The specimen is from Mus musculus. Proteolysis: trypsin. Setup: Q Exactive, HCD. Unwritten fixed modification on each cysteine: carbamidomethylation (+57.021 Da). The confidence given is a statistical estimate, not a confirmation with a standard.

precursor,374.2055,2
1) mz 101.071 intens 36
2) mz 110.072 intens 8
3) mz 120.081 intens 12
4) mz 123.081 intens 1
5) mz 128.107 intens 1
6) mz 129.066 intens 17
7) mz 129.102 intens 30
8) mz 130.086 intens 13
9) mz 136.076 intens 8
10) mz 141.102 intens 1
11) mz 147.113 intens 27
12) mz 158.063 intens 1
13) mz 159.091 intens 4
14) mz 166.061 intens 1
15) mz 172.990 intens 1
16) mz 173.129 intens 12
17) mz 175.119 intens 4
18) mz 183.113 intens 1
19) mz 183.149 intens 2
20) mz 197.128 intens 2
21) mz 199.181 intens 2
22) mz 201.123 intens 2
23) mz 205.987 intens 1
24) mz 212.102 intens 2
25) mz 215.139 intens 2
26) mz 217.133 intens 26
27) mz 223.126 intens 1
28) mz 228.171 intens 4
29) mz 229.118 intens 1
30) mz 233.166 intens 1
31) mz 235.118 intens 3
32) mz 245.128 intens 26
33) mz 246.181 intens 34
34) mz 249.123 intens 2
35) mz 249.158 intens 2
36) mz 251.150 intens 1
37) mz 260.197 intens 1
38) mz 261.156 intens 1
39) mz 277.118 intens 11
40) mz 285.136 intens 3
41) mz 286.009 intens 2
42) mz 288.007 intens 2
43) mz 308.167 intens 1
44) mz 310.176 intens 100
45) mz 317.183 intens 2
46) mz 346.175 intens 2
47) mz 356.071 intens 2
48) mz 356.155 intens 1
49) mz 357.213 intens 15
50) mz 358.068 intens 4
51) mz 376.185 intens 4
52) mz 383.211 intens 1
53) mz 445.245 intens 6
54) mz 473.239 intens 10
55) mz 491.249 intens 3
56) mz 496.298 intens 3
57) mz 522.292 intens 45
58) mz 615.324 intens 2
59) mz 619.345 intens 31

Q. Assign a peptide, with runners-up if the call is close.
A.
1. GAPFEVK [very likely, 85%]

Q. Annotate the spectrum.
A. 101.07 = a2 | 120.08 = F immonium | 129.07 = b2 | 129.10 = y1-H2O | 130.09 = y1-NH3 | 147.11 = y1 | 201.12 = internal EV-CO | 217.13 = internal PF-CO | 228.17 = y2-H2O | 229.12 = internal EV | 245.13 = internal PF | 246.18 = y2 | 249.12 = internal FE-CO | 277.12 = internal FE | 310.18 = y5(2+) | 357.21 = y3-H2O | 376.19 = internal FEV | 473.24 = internal PFEV | 522.29 = y4 | 619.35 = y5

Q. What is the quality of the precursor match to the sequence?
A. The expected m/z is 374.2054, making the error +0.2 ppm.

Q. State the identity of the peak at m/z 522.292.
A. The ion observed at m/z 522.292 is y4. It represents the last 4 residues (FEVK), charge 1+.